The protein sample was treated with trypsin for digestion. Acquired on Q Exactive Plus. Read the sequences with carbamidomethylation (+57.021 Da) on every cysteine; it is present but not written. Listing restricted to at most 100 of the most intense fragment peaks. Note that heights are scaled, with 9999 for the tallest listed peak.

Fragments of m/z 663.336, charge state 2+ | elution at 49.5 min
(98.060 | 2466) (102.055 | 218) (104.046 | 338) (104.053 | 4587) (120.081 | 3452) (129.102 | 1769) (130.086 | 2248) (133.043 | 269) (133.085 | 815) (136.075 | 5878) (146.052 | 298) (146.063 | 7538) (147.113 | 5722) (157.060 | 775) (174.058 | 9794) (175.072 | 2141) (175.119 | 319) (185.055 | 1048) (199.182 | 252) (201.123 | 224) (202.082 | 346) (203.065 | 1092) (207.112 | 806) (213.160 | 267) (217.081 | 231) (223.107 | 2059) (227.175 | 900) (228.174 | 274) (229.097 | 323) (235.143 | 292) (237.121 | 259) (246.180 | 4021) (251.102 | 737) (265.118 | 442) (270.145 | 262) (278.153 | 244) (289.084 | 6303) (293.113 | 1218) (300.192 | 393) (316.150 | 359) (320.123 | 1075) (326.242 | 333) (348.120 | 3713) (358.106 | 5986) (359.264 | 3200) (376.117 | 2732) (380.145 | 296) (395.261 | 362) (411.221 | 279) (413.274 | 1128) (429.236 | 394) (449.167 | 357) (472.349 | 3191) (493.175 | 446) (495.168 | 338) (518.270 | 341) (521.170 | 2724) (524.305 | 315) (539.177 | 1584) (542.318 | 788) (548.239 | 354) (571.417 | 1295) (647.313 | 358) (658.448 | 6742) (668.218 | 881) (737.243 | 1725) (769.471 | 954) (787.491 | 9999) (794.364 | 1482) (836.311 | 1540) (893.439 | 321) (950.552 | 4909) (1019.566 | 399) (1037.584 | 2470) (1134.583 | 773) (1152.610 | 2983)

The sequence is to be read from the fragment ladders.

Since the precursor at m/z 663.336 has charge 2+, its neutral mass is 1324.657 Da.

y series | from C-terminus | start H2O + H+ (19.018):
y1 147.113: +128.095 = K
y2 246.180: +99.067 = V
y3 359.264: +113.084 = L/I
y4 472.349: +113.085 = L/I
y5 571.417: +99.068 = V
y6 658.448: +87.031 = S
y7 787.491: +129.043 = E
y8 950.552: +163.061 = Y
y9 1037.584: +87.032 = S
y10 1152.610: +115.026 = D
MH+ exceeds the last y ion by 173.05, corresponding to M with the terminal +42.01

Take a proton (1.007) as the start and read the b series from the N-terminus:
b1 174.058: +173.051 = M with the terminal +42.01
b2 289.084: +115.026 = D
b3 376.117: +87.033 = S
b4 539.177: +163.060 = Y
b5 668.218: +129.041 = E

Sequence matched: [Acetyl]-MDSYESVLLVK (theoretical mass 1324.658 Da). The masses do not tell L from I, so that choice is not read from the ladders.

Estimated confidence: 0.99
Marked peaks:
  102.055 imm. E
  104.053 imm. M
  129.102 y1-H2O
  130.086 y1-NH3
  136.075 imm. Y
  146.063 a1
  147.113 y1
  174.058 b1
  175.072 int DS-CO
  185.055 int DS-H2O
  199.182 int LL-CO
  203.065 int DS
  213.160 int VL
  217.081 int ES
  223.107 int SY-CO
  227.175 int LL
  246.180 y2
  251.102 int SY
  265.118 int YE-CO
  289.084 b2
  293.113 int YE
  300.192 int SVL
  316.150 int ESV
  326.242 int VLL
  348.120 a3
  358.106 b3-H2O
  359.264 y3
  376.117 b3
  380.145 int SYE
  413.274 int SVLL
  429.236 int ESVL
  472.349 y4
  495.168 int DSYE
  521.170 b4-H2O
  539.177 b4
  571.417 y5
  658.448 y6
  668.218 b5
  737.243 b6-H2O
  787.491 y7
  836.311 b7-H2O
  950.552 y8
  1019.566 y9-H2O
  1037.584 y9
  1152.610 y10